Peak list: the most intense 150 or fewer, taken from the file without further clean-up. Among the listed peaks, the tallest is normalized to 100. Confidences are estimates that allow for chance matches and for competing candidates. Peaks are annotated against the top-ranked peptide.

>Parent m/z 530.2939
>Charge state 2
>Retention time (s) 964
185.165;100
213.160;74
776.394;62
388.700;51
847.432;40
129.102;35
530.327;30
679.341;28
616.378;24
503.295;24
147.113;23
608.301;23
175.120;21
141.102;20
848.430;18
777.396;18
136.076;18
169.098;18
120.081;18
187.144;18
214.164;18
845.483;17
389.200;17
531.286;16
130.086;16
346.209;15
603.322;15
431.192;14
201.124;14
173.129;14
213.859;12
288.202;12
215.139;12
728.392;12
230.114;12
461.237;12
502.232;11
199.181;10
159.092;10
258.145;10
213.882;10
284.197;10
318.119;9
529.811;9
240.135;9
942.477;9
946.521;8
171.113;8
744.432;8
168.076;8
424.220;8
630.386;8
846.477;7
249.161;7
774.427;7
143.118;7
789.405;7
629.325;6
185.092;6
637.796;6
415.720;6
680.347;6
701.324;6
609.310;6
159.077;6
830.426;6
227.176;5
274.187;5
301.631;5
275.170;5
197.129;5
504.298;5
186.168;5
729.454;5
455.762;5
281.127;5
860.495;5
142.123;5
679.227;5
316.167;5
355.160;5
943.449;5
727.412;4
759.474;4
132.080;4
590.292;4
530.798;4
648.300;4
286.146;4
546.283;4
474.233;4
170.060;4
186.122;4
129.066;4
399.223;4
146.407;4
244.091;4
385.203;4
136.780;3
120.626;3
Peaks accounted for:
147.113	y1 +K
275.170	y2 +Q
346.209	y3 +A
461.237	y4 +D
608.301	y5 +F
679.341	y6 +A
776.394	y7 +P
388.700	y7++
847.432	y8 +A
424.220	y8++
213.160	b2 +LV
284.197	b3 +A
129.102	y1-H2O
130.086	y1-NH3
258.145	y2-NH3
590.292	y5-H2O
185.165	a2
141.102	internal AP-CO
143.118	internal VA-CO
169.098	internal AP
171.113	internal VA
240.135	internal APA
316.167	internal PAF
431.192	internal PAFD
502.232	internal PAFDA
120.081	F immonium
186.168	a2 M+1
214.164	b2 M+1
389.200	y7++ M+1
680.347	y6 M+1
777.396	y7 M+1
848.430	y8 M+1
Leading candidate: LVAPAFDAQK
ID confidence: firm, 99%
Molecular formula: C49H78N12O14
Matched intensity: 56%
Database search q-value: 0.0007
Probably mixed in: LTTQISLAGR/2 at m/z 530.31, with y1 175.120, b2 215.139, y5 503.295, y6 616.378, y7 744.432, y8 845.483

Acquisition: Proteins were proteolysed with trypsin. Instrument and fragmentation method: Q Exactive HF, HCD.